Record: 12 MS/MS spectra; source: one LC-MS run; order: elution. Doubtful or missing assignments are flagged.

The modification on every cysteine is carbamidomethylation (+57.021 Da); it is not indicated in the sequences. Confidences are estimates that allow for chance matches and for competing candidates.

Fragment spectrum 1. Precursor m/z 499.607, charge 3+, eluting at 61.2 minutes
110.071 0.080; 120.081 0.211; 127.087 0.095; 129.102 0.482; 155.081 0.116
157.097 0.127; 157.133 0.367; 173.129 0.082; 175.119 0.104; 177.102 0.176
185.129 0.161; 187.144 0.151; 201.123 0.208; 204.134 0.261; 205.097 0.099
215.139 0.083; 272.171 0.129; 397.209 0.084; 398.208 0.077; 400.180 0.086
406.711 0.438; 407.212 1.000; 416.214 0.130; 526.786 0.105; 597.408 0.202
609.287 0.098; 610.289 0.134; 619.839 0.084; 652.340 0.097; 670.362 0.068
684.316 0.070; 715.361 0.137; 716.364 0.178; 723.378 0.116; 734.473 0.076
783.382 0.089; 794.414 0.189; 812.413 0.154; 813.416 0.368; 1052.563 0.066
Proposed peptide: GVTSVCSAHPIVLR as its M+1 isotope
Conf.: 0.90
Assignments: 175.12 y1, 597.41 y5, 734.47 y6, 1052.56 y9, 526.79 y9^2, 619.84 y11^2, 670.36 y12^2, 157.10 b2, 652.34 b13-H2O^2, 129.10 a2, 110.07 imm. H

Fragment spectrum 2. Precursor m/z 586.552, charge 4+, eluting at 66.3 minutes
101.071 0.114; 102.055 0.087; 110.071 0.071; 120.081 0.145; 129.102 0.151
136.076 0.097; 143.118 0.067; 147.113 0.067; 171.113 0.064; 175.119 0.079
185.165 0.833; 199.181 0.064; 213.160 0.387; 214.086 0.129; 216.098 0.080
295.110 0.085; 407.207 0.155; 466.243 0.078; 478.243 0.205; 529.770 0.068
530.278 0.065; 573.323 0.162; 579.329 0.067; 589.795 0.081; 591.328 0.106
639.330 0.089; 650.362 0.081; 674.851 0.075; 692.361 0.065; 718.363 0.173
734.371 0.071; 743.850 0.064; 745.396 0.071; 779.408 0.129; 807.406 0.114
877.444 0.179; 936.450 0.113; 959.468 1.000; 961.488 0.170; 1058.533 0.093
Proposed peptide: TNLHIAEQSAVNKESELATMR as its M+1 isotope
Conf.: 0.99
Protein match: Conserved hypothetical exported protein (RL3762, Q1MCS8); Species: Rhizobium johnstonii
Assignments: 175.12 y1, 407.21 y3, 478.24 y4, 591.33 y5, 807.41 y7, 936.45 y8, 589.80 y10^2, 639.33 y11^2, 674.85 y12^2, 718.36 y13^2, 216.10 b2, 466.24 b4, 579.33 b5, 650.36 b6, 779.41 b7, 573.32 y5-H2O, 101.07 imm. Q, 102.06 imm. E, 110.07 imm. H

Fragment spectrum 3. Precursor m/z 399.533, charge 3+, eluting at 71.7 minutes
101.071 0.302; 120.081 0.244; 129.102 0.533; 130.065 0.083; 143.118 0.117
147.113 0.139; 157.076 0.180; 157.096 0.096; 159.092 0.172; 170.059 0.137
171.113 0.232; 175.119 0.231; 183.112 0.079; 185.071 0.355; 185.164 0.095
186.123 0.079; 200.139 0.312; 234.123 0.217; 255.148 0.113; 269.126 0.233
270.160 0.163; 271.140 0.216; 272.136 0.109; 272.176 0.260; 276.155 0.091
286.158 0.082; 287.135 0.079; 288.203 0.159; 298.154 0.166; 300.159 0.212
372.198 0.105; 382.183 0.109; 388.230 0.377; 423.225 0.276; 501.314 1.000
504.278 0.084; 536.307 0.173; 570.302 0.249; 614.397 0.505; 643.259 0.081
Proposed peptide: GVNVLADSEIR and an aluminium ion in place of three protons (+23.958 Da), position not fixed by the fragments
Conf.: 0.75
Other contenders: anything else (confidence 0.25)
Assignments: 175.12 y1, 288.20 y2, 504.28 y4, 643.26 y5, 157.10 b2, 271.14 b3, 129.10 a2

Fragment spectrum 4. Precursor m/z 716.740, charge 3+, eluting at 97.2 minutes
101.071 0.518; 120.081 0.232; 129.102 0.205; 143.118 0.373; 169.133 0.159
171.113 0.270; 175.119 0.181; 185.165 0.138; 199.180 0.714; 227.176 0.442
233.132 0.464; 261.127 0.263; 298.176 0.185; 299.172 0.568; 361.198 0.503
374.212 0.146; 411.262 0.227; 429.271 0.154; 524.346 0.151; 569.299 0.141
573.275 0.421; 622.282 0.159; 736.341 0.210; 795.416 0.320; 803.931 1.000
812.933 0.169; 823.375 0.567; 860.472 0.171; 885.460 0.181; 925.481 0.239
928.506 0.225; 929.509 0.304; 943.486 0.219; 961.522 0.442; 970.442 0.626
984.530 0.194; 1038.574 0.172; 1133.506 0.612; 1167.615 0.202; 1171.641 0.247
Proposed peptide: ILTTLPVDKEIN(-nh3)GNGAGIAIR
Conf.: 0.20
Other contenders: ILTTLPVDKEINGN(-nh3)GAGIAIR (confidence 0.20); anything else (confidence 0.60)
Assignments (best match): 175.12 y1, 925.48 y10, 1038.57 y11, 1167.62 y12, 803.93 y16^2, 860.47 y17^2, 961.52 y19^2, 227.18 b2, 429.27 b4, 795.42 y16-NH3^2, 411.26 b4-H2O, 524.35 b5-H2O, 199.18 a2, 299.17 internal GAGI

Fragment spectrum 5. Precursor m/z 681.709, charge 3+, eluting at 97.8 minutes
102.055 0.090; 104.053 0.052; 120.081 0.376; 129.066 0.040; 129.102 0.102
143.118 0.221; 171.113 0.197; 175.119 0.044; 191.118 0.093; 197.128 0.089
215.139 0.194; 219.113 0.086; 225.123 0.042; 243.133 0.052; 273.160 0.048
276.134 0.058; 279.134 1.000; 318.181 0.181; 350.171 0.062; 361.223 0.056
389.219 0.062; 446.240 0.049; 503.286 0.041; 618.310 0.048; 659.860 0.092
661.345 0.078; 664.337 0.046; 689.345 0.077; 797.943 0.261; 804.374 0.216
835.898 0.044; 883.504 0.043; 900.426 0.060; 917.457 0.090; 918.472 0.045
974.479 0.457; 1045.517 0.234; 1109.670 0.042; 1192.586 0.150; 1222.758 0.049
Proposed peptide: ALKDTRPITLIGAEDVAPY
Conf.: 0.45
Other contenders: ALKDTRPITLLGAEDVAPY (confidence 0.45)
Assignments (best match): 279.13 y2, 350.17 y3, 1109.67 b10, 1222.76 b11, 797.94 b15^2, 102.06 imm. E

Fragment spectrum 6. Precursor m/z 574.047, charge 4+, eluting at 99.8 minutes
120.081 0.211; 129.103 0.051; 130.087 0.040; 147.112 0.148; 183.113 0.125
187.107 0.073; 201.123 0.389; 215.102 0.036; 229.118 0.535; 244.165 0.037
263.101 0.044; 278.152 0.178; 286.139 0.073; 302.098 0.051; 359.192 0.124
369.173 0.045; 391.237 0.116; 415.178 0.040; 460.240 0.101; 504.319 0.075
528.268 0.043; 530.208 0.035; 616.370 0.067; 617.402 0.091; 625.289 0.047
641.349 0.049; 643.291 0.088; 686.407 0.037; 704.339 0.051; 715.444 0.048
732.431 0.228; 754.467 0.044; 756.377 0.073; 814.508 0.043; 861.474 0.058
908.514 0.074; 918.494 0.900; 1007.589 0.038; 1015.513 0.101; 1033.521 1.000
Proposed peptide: FDGSPYLPHHLDGGLLITPDK as its M+1 isotope
Conf.: 0.90
Assignments: 147.11 y1, 359.19 y3, 460.24 y4, 686.41 y6, 263.10 b2, 129.10 y1-H2O, 130.09 y1-NH3, 120.08 imm. F

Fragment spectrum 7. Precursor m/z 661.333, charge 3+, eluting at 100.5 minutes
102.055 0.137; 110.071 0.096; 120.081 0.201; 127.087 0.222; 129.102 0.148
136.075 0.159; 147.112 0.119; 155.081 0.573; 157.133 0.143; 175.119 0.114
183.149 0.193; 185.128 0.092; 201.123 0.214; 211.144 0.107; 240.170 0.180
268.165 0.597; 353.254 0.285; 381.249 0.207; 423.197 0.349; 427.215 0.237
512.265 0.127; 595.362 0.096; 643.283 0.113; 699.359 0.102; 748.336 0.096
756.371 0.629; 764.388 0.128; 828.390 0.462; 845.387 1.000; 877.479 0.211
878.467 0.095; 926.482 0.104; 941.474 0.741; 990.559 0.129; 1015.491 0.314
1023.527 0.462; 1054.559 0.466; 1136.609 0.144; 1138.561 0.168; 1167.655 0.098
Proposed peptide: MERPELPIGLPDDIEEK as its M+1 isotope
Conf.: 0.99
Assignments: 147.11 y1, 748.34 y6, 845.39 y7, 423.20 y7^2, 1015.49 y9, 643.28 b5, 756.37 b6, 427.22 b7^2, 1023.53 b9, 512.27 b9^2, 1136.61 b10, 129.10 y1-H2O, 268.17 internal PIG, 381.25 internal LPIG, 102.06 imm. E

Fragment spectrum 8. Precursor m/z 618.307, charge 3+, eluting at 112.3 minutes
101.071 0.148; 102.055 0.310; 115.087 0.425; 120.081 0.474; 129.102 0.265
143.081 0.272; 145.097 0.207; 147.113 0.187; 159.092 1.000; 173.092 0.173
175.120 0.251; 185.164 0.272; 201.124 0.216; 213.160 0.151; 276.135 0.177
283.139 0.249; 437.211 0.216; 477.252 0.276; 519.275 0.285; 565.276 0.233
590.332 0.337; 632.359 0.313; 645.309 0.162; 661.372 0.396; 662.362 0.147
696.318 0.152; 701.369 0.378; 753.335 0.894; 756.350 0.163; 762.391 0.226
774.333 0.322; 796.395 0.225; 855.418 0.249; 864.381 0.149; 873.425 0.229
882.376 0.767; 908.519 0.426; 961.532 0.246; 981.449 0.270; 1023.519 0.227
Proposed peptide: GATAVFCAADNLALGCLK as its M+1 isotope
Conf.: 0.55
Other contenders: anything else (confidence 0.45)
Assignments: 147.11 y1, 477.25 y4, 590.33 y5, 661.37 y6, 129.10 y1-H2O, 283.14 b4-H2O, 101.07 a2, 120.08 imm. F

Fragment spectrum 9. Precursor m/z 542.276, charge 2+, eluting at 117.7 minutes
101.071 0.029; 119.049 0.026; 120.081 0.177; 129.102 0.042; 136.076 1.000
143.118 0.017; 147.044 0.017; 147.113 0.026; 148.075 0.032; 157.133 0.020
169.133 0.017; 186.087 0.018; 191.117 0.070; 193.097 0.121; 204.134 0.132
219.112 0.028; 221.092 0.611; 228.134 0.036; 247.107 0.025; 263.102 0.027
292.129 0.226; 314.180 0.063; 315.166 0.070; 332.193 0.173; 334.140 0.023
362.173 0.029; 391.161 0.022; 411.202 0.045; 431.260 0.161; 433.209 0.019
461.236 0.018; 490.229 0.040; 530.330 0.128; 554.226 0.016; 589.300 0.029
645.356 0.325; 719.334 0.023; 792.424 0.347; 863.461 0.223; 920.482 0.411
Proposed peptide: YGAFDVVQGK
Conf.: 0.99
Assignments: 147.11 y1, 204.13 y2, 332.19 y3, 431.26 y4, 530.33 y5, 645.36 y6, 792.42 y7, 863.46 y8, 920.48 y9, 221.09 b2, 292.13 b3, 554.23 b5, 129.10 y1-H2O, 314.18 y3-H2O, 315.17 y3-NH3, 193.10 a2, 186.09 internal QG, 191.12 internal AF-CO, 219.11 internal AF, 228.13 internal VQ, 263.10 internal FD, 334.14 internal AFD, 362.17 internal FDV, 391.16 internal GAFD, 433.21 internal AFDV, 461.24 internal FDVV, 101.07 imm. Q, 120.08 imm. F, 136.08 imm. Y

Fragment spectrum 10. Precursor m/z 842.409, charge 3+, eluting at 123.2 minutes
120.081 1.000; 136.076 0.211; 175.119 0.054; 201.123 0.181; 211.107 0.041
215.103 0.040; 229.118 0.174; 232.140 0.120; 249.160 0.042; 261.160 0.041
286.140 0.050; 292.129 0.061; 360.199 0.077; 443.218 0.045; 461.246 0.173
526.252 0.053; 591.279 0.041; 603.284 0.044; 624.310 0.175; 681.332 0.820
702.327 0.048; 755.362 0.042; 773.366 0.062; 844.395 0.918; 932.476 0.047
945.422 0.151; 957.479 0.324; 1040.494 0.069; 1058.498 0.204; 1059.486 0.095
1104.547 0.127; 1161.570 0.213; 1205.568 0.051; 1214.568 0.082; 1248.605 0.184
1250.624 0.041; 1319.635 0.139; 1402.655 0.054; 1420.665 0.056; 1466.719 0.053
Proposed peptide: EVVDTTGAGDLFASGFLYGYTQGR as its M+1 isotope
Conf.: 0.99
Assignments: 175.12 y1, 232.14 y2, 360.20 y3, 461.25 y4, 624.31 y5, 681.33 y6, 844.40 y7, 957.48 y8, 1104.55 y9, 1161.57 y10, 1248.61 y11, 1319.64 y12, 1466.72 y13, 229.12 b2, 443.22 b4, 702.33 b7, 773.37 b8, 945.42 b10, 1058.50 b11, 1205.57 b12, 1420.67 b15, 211.11 b2-H2O, 526.25 b5-H2O, 755.36 b8-H2O, 1040.49 b11-H2O, 1402.66 b15-H2O, 201.12 a2, 215.10 internal VD, 261.16 internal LF, 286.14 internal GDL, 292.13 internal SGF, 120.08 imm. F, 136.08 imm. Y

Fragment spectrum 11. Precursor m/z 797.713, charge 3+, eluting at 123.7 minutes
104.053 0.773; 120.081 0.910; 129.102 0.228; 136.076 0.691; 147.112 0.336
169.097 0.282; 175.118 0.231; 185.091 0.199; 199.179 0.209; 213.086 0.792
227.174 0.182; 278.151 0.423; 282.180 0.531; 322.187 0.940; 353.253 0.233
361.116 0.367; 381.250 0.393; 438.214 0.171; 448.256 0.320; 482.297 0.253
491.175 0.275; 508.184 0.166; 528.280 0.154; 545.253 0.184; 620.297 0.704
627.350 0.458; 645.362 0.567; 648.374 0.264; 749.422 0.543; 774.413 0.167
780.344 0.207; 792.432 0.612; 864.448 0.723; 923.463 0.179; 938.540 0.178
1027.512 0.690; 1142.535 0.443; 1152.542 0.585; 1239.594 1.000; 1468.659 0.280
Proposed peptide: PALVTYFMGGDPDYDTSLGIMK
Conf.: 0.99
Assignments: 147.11 y1, 278.15 y2, 448.26 y4, 648.37 y6, 749.42 y7, 864.45 y8, 1027.51 y9, 1142.54 y10, 1239.59 y11, 620.30 y11^2, 1468.66 y14, 169.10 b2, 282.18 b3, 381.25 b4, 482.30 b5, 645.36 b6, 792.43 b7, 923.46 b8, 1152.54 b11, 129.10 y1-H2O, 627.35 b6-H2O, 774.41 b7-H2O, 353.25 a4, 185.09 internal DP-CO, 213.09 internal DP, 361.12 internal MGGD, 491.18 internal DPDY, 104.05 imm. M, 120.08 imm. F, 136.08 imm. Y

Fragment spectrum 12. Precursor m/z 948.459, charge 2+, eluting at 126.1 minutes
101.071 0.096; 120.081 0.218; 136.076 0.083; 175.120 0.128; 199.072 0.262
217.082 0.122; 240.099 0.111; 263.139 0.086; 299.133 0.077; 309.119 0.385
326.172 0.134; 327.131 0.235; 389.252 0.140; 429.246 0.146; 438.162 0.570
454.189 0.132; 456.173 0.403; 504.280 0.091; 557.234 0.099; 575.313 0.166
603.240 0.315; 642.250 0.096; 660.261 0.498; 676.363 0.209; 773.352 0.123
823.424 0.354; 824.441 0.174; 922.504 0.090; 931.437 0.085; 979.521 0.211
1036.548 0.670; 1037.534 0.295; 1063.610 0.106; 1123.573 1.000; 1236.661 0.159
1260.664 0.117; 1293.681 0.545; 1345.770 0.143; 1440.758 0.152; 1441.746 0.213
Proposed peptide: AN(-nh3)ASEFGLSGGVFTADLTR
Conf.: 0.70
Other contenders: anything else (confidence 0.30)
Assignments: 175.12 y1, 389.25 y3, 504.28 y4, 575.31 y5, 676.36 y6, 823.42 y7, 922.50 y8, 979.52 y9, 1036.55 y10, 1123.57 y11, 1236.66 y12, 1293.68 y13, 1440.76 y14, 240.10 b3, 327.13 b4, 456.17 b5, 603.24 b6, 660.26 b7, 773.35 b8, 309.12 b4-H2O, 438.16 b5-H2O, 642.25 b7-H2O, 199.07 internal SE-H2O, 217.08 internal SE, 120.08 imm. F

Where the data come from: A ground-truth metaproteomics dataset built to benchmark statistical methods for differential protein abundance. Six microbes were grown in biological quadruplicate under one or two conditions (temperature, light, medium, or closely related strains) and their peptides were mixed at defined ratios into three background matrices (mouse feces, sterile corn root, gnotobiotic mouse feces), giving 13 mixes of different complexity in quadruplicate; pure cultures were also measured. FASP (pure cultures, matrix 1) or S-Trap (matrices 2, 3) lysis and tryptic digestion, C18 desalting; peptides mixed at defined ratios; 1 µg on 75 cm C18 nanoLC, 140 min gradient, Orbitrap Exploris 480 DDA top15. Protease for the digest: trypsin. Spectra were recorded on Orbitrap Exploris 480 using HCD fragmentation.